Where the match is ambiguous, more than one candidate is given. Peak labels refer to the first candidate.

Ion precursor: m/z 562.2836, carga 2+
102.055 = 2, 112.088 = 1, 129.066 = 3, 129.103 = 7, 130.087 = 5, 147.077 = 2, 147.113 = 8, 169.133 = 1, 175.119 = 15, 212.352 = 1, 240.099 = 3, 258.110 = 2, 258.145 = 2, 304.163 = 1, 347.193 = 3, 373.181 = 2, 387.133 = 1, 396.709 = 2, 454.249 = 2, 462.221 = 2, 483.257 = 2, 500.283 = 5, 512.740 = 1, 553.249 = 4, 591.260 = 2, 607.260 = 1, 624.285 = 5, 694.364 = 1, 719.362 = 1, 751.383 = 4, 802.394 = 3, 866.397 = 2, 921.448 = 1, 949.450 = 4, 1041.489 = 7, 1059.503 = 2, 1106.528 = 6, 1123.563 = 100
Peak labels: 102.055 -> Imm-E, 112.088 -> Imm-R-17, 175.119 -> y1, 304.163 -> y2, 373.181 -> b3, 454.249 -> y8^2, 483.257 -> y4-17, 500.283 -> y4, 607.260 -> b6-17, 624.285 -> b6, 694.364 -> y6, 751.383 -> y7, 802.394 -> b8-18, 949.450 -> b9, 1123.563 -> p
Possible peptides:
1) SERGGHPVER (0.99)
Formula: C45H74N18O16
Cleavages seen: 6 of 9
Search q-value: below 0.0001
Protein: Leucine--tRNA ligase (leuS, P36430)
Observed mass: 1122.553 Da
Residues the ladder does not order: S1-E2, G5-H6, P7-V8

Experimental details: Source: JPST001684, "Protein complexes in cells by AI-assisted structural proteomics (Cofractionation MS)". This one is from Bacillus subtilis subsp. subtilis str. 168. The sample: strain: 168. Protein digestion was performed with trypsin. The instrument was Q Exactive.